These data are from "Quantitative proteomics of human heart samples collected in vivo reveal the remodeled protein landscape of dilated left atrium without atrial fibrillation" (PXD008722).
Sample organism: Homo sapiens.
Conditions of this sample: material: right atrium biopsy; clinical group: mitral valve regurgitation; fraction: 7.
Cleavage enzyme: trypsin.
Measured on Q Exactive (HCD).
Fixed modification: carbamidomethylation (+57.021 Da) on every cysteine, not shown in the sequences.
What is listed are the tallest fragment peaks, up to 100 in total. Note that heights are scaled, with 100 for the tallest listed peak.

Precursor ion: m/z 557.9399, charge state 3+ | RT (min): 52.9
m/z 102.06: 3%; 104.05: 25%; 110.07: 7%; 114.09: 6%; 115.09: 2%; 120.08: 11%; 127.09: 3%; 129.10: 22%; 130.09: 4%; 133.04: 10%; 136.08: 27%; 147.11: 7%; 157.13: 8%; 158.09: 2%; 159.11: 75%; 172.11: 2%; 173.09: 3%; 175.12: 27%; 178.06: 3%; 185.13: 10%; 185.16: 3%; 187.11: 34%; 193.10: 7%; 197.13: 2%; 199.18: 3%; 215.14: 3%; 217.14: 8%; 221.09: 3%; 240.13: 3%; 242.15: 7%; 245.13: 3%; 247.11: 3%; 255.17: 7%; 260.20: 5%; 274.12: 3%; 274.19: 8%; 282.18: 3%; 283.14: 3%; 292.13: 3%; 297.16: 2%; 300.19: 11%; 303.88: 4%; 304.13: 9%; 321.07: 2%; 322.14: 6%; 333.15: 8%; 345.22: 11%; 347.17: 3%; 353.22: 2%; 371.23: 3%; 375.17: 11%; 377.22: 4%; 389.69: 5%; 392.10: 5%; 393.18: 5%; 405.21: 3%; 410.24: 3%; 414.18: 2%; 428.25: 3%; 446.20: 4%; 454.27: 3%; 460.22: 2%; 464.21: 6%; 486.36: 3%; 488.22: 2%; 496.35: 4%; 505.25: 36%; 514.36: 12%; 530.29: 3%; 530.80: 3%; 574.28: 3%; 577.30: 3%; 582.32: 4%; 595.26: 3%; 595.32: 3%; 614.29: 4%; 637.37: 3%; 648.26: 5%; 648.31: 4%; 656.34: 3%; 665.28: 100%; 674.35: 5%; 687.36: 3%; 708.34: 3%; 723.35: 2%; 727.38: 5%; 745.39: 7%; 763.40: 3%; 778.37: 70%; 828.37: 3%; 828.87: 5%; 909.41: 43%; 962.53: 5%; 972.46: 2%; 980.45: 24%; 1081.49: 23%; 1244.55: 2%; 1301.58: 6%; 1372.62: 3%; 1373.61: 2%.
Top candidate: SVIAGYTAMLCCAVR
How sure: high
Mods: only the fixed ones; Molecular formula: C70H118N20O21S3; Monoisotopic mass: 1670.7943 Da; Mass error: +2.2 ppm; Protein: Myosin-binding protein C, cardiac-type (MYBPC3, Q14896); Taxon: Homo sapiens; Measured neutral mass: 1670.798 Da; Stretches of unproven order: S1-V2
Peak identities: {"y1": 175.12, "y2": 274.19, "y3": 345.22, "y4": 505.25, "y5": 665.28, "y5 2+": 333.15, "y6": 778.37, "y6 2+": 389.69, "y7": 909.41, "y8": 980.45, "y9": 1081.49, "y10": 1244.55, "y11": 1301.58, "y12": 1372.62, "b2": 187.11, "b3": 300.19, "b4": 371.23, "b5": 428.25, "b8": 763.40, "y1-NH3": 158.09, "y4-NH3": 488.22, "y5-NH3": 648.26, "b3-H2O": 282.18, "b4-H2O": 353.22, "b5-H2O": 410.24, "b7-H2O": 674.35, "b8-H2O": 745.39, "a2": 159.11, "internal IA-CO": 157.13, "internal TA": 173.09, "internal IA": 185.13, "internal GY-CO": 193.10, "internal ML-CO": 217.14, "internal GY": 221.09, "internal IAG": 242.15, "internal ML": 245.13, "internal LC": 274.12, "internal AGY": 292.13, "internal TAM": 304.13, "internal CC": 321.07, "internal GYT": 322.14, "internal CCA": 392.10, "internal AGYT": 393.18, "internal IAGY": 405.21, "imm M": 104.05, "imm C(cam)": 133.04, "imm Y": 136.08}